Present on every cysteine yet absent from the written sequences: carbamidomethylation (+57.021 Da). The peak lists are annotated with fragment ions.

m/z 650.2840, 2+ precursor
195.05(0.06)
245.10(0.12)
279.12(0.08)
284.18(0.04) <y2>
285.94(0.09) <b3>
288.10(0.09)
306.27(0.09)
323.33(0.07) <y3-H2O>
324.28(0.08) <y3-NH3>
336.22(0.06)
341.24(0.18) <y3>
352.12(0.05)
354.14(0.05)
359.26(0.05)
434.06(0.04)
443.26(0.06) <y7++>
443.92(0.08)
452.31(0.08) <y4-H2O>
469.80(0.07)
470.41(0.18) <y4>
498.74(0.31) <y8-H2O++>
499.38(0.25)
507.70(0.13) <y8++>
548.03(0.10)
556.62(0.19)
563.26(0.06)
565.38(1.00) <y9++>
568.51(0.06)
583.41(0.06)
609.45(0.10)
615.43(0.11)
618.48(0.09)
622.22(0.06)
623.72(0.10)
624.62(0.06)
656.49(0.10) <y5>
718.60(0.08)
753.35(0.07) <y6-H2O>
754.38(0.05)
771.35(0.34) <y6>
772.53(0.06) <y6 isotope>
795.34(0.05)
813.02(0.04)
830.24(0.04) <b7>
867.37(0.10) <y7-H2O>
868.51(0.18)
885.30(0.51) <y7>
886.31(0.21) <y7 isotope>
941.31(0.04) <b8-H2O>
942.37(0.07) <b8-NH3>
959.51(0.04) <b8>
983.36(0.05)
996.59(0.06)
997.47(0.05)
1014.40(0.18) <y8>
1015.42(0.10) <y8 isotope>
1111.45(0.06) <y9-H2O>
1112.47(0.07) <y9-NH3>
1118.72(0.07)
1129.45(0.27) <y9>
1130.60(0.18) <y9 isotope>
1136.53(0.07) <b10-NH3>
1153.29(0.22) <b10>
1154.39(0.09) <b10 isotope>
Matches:
#1 GLDENDWEGHK: secure
Mods: none
Theoretical neutral mass: 1298.5527 Da
Error: +0.5 ppm
Matched intensity: 65%
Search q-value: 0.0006
From protein: Enolase (eno, P37869)
Protein's organism: Bacillus subtilis
Precursor neutral mass: 1298.553 Da
Specificity: one end was not made by the enzyme
Order not shown by the fragments: G1-L2

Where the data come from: Species of origin: Bacillus subtilis subsp. subtilis str. 168. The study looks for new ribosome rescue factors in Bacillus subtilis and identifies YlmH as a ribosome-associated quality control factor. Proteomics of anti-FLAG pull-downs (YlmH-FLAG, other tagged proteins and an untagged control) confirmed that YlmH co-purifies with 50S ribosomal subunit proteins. Sample conditions: strain: 168; material: cells; medium: LB; extract: anti-FLAG affinity pull-down, in-gel tryptic digest. Protease: trypsin. MS instrument: Q Exactive Plus. Fragment m/z values are accurate only to about 0.5.